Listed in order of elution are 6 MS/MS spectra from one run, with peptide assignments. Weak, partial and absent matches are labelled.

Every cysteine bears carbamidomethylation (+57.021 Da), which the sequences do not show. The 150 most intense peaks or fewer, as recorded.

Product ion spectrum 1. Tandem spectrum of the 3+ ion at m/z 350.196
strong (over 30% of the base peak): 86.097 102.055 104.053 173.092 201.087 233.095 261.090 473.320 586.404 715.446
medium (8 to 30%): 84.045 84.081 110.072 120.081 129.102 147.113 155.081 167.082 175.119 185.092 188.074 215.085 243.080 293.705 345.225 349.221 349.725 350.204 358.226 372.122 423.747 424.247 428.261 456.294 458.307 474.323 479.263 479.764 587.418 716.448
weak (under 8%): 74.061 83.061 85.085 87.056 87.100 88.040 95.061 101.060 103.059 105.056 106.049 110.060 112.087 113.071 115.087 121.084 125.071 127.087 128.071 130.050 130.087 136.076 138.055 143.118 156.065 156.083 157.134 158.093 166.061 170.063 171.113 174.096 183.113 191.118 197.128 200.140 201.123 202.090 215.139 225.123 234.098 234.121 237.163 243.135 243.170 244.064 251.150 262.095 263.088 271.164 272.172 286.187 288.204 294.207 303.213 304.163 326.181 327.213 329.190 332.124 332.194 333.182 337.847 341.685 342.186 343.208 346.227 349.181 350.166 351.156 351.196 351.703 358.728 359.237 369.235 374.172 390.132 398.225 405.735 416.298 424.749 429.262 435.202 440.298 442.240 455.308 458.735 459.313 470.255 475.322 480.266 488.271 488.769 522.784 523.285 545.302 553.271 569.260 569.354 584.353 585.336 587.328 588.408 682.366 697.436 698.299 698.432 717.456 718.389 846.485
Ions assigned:
| m/z | ion |
|---|---|
| 106.05 | y1 |
| 846.49 | b8 |
| 423.75 | b8^2 |
| 88.04 | y1-H2O |
| 185.09 | y2-H2O |
| 84.08 | K-NH3 immonium |
| 86.10 | L/I immonium |
| 136.08 | Y immonium |
| 85.09 | K-NH3 immonium+i |
| 87.10 | L/I immonium+i |
| 424.25 | b8^2+i |
| 424.75 | b8^2+2i |
First choice: SSLGKYPLPS (confidence 60%)

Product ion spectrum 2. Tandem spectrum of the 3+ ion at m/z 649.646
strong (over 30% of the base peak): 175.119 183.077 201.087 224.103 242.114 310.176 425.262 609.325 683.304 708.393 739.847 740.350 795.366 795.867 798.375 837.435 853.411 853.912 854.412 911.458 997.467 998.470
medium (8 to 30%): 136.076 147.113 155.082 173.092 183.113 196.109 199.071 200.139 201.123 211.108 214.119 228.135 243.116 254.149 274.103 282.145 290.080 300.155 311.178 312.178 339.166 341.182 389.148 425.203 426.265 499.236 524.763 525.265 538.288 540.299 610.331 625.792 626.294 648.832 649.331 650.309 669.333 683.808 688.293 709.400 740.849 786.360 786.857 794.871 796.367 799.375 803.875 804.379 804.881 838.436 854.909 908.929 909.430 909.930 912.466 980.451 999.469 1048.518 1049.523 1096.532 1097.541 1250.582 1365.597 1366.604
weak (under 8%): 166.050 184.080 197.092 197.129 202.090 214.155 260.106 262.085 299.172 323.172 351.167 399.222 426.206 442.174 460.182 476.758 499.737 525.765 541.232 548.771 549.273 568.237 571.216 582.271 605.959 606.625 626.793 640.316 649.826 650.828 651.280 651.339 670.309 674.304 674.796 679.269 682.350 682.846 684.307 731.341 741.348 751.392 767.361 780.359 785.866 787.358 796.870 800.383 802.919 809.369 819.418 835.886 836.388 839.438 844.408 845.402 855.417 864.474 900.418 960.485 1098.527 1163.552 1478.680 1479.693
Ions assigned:
| m/z | ion |
|---|---|
| 175.12 | y1 |
| 549.27 | y4 |
| 1163.55 | y11 |
| 582.27 | y11^2 |
| 803.88 | y15^2 |
| 853.41 | y16^2 |
| 242.11 | b2 |
| 341.18 | b3 |
| 1096.53 | b11 |
| 794.87 | y15-H2O^2 |
| 795.37 | y15-NH3^2 |
| 844.41 | y16-H2O^2 |
| 224.10 | b2-H2O |
| 323.17 | b3-H2O |
| 767.36 | b7-NH3 |
| 214.12 | a2 |
| 243.12 | b2+i |
| 795.87 | y15-NH3^2+i |
| 796.37 | y15-NH3^2+2i |
| 796.87 | y15-NH3^2+3i |
| 804.38 | y15^2+i |
| 804.88 | y15^2+2i |
| 853.91 | y16^2+i |
| 854.41 | y16^2+2i |
| 854.91 | y16^2+3i |
| 1097.54 | b11+i |
First choice: (+42.01)-QAVDNLTSAPGNTSLCTR (confidence 90%)
Elemental formula: C78H131N25O31S
Intensity explained: 28%
Backbone bonds with an ion: 6 of 17
From protein: P2Y purinoceptor 12 (P2RY12, Q9H244)
Protein positions: 2-19
Taxon: Homo sapiens
Probably co-isolated: EAVCEVALDYK, 2+, precursor 648.81. Ions: y1 147.11, b2 201.09, b3 300.16, y2 310.18, y3 425.20, y4 538.29, y5 609.33, b6 688.29, y6 708.39, y7 837.44, y8 997.47

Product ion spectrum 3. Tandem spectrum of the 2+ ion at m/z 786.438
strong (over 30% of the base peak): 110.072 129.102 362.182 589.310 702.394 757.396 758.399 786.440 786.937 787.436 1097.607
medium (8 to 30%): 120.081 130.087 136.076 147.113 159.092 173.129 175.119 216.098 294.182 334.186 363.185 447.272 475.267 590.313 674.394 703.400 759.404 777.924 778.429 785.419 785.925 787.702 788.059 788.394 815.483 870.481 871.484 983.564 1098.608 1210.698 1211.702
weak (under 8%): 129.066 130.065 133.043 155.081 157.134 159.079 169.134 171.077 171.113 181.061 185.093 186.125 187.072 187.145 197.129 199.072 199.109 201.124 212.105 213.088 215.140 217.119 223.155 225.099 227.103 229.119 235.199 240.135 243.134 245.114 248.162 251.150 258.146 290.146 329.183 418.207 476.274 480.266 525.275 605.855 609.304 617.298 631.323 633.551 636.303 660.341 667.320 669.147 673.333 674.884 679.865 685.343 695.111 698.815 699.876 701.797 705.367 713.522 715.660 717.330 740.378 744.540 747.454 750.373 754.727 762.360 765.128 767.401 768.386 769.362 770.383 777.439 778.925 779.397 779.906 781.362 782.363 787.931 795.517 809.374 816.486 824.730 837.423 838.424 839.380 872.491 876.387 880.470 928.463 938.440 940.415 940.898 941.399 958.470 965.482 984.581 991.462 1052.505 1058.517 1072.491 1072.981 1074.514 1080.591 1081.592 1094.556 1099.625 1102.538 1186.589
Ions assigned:
| m/z | ion |
|---|---|
| 175.12 | y1 |
| 589.31 | y4 |
| 702.39 | y5 |
| 815.48 | y6 |
| 185.09 | b2 |
| 757.40 | b7 |
| 870.48 | b8 |
| 983.56 | b9 |
| 740.38 | b7-NH3 |
| 777.44 | precursor-H2O^2 |
| 777.92 | precursor-NH3^2 |
| 786.44 | precursor^2 |
| 120.08 | F immonium |
| 590.31 | y4+i |
| 703.40 | y5+i |
| 758.40 | b7+i |
| 759.40 | b7+2i |
| 778.43 | precursor-NH3^2+i |
| 778.93 | precursor-NH3^2+2i |
| 786.94 | precursor^2+i |
| 787.44 | precursor^2+2i |
| 787.93 | precursor^2+3i |
| 816.49 | y6+i |
| 871.48 | b8+i |
| 872.49 | b8+2i |
First choice: SPRPFATLLEERR (confidence 85%)
Elemental formula: C69H114N22O20
Intensity explained: 45%
Backbone bonds with an ion: 5 of 12
From protein: Uncharacterized protein (2410022M11Rik, Q9CRH7)
Protein positions: 48-60
Taxon: Mus musculus

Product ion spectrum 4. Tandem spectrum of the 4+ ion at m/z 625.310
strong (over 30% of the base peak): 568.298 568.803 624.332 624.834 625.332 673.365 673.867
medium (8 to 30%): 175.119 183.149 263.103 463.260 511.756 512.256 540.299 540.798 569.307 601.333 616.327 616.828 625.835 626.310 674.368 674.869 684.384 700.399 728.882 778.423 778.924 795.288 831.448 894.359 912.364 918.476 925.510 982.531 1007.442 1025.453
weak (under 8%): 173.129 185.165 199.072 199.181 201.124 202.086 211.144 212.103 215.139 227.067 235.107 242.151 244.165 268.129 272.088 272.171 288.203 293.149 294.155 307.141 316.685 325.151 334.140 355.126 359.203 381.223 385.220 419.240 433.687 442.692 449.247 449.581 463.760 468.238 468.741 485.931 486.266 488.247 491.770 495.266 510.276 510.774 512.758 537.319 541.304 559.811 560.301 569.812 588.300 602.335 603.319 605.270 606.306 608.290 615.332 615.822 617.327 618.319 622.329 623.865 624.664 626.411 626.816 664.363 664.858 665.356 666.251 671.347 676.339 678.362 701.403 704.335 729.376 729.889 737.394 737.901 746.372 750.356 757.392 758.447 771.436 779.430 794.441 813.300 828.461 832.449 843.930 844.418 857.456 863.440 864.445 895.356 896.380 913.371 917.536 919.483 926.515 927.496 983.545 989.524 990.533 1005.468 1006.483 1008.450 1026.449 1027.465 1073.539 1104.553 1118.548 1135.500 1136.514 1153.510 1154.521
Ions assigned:
| m/z | ion |
|---|---|
| 175.12 | y1 |
| 419.24 | y3 |
| 316.69 | y5^2 |
| 468.24 | y8^2 |
| 511.76 | y9^2 |
| 568.30 | y10^2 |
| 673.37 | y12^2 |
| 449.25 | y12^3 |
| 737.39 | y13^2 |
| 813.30 | b7 |
| 912.36 | b8 |
| 1025.45 | b9 |
| 1153.51 | b10 |
| 615.33 | y5-NH3 |
| 1005.47 | y9-NH3 |
| 616.33 | y11-NH3^2 |
| 664.36 | y12-H2O^2 |
| 728.88 | y13-NH3^2 |
| 227.07 | b2-H2O |
| 355.13 | b3-H2O |
| 666.25 | b6-H2O |
| 795.29 | b7-H2O |
| 894.36 | b8-H2O |
| 1007.44 | b9-H2O |
| 1135.50 | b10-H2O |
| 173.13 | LS-CO internal |
| 183.15 | PL-CO internal |
| 201.12 | LS internal |
| 211.14 | PL internal |
| 242.15 | LQ internal |
| 449.58 | y12^3+i |
| 468.74 | y8^2+i |
| 512.26 | y9^2+i |
| 512.76 | y9^2+2i |
| 568.80 | y10^2+i |
| 569.31 | y10^2+2i |
| 569.81 | y10^2+3i |
| 616.83 | y11-NH3^2+i |
| 617.33 | y11-NH3^2+2i |
| 673.87 | y12^2+i |
| 674.37 | y12^2+2i |
| 674.87 | y12^2+3i |
| 737.90 | y13^2+i |
| 895.36 | b8-H2O+i |
| 913.37 | b8+i |
| 1008.45 | b9-H2O+i |
| 1026.45 | b9+i |
| 1154.52 | b10+i |
First choice: EDQSSHEVLQPLLSSSEGRPFR (confidence 90%)
Elemental formula: C106H168N32O38
Intensity explained: 45%
Backbone bonds with an ion: 10 of 21

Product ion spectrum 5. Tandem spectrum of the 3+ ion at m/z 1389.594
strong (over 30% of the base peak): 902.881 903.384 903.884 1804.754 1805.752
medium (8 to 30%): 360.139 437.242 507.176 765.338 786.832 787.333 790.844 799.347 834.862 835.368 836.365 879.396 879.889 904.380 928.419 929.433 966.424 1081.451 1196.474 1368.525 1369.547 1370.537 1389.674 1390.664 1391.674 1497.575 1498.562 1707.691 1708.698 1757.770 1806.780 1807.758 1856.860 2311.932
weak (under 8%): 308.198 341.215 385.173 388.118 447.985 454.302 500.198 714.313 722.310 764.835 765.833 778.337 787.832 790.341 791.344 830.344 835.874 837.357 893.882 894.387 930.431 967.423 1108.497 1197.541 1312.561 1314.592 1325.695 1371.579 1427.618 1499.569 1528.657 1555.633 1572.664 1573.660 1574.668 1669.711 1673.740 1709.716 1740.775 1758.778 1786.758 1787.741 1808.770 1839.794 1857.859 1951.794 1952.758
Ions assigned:
| m/z | ion |
|---|---|
| 778.34 | y6 |
| 966.42 | y8 |
| 1081.45 | y9 |
| 1196.47 | y10 |
| 1368.53 | y12 |
| 1497.58 | y13 |
| 1707.69 | y15 |
| 1804.75 | y16 |
| 902.88 | y16^2 |
| 1951.79 | y17 |
| 341.22 | b4 |
| 454.30 | b5 |
| 928.42 | b9 |
| 1197.54 | b12 |
| 1427.62 | b14 |
| 1528.66 | b15 |
| 1757.77 | b18 |
| 1856.86 | b19 |
| 1786.76 | y16-H2O |
| 893.88 | y16-H2O^2 |
| 1108.50 | b11-H2O |
| 308.20 | PPL internal |
| 360.14 | TEE internal |
| 385.17 | DPTA internal |
| 437.24 | PPLE internal |
| 500.20 | PTADD internal |
| 507.18 | TEEM(+15.99) internal |
| 894.39 | y16-H2O^2+i |
| 903.38 | y16^2+i |
| 903.88 | y16^2+2i |
| 904.38 | y16^2+3i |
| 967.42 | y8+i |
| 1708.70 | y15+i |
| 1758.78 | b18+i |
| 1805.75 | y16+i |
| 1857.86 | b19+i |
First choice: LGLGIDEDDPTADDTSAAVTEEM(+15.99)PPLEGDDDTSRMEEVD (confidence 90%)
Elemental formula: C168H264N42O77S2
Intensity explained: 65%
Backbone bonds with an ion: 17 of 38
From protein: Heat shock protein HSP 90-alpha (HSP90AA1, P07900)
Protein positions: 694-732
Taxon: Homo sapiens

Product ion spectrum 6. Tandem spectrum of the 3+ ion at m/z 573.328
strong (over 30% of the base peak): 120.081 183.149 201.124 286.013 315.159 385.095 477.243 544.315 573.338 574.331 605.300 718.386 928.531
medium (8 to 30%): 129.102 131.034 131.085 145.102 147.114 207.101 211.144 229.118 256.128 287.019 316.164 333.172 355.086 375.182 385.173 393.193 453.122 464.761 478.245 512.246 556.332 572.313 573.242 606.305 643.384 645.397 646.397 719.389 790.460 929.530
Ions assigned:
| m/z | ion |
|---|---|
| 477.24 | y4 |
| 605.30 | y5 |
| 718.39 | y6 |
| 928.53 | y8 |
| 464.76 | y8^2 |
| 544.32 | b5 |
| 643.38 | b6 |
| 790.46 | b7 |
| 183.15 | PL-CO internal |
| 211.14 | PL internal |
| 120.08 | F immonium |
| 478.25 | y4+i |
| 606.31 | y5+i |
| 719.39 | y6+i |
| 929.53 | y8+i |
First choice: M(+15.99)GLLLVFPLIQSQSR (confidence 90%)
Elemental formula: C78H132N20O21S
Intensity explained: 50%
Backbone bonds with an ion: 6 of 14
From protein: Isoform 5 of Probable E3 ubiquitin-protein ligase HECTD4 (HECTD4, Q9Y4D8-5)
Protein positions: 145-159
Taxon: Homo sapiens

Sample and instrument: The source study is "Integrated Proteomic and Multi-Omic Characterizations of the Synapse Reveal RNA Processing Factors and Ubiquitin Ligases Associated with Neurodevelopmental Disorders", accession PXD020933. The study's record names Homo sapiens and Mus musculus. The study maps the composition of the excitatory synapse by proteomics of postsynaptic density (PSD) preparations from human iPSC-derived induced neurons and third-trimester fetal human cortex. It also maps the interactors of the neurodevelopmental disorder proteins CUL3 and DDX3X by immunoprecipitation from adult mouse cortex, with IgG as control. Experimental condition: strain: hiPSC-derived induced neurons; material: induced neurons; time: 3 weeks; extract: postsynaptic density fraction. Digested with trypsin. Acquisition details: instrument Q Exactive, fragmentation HCD.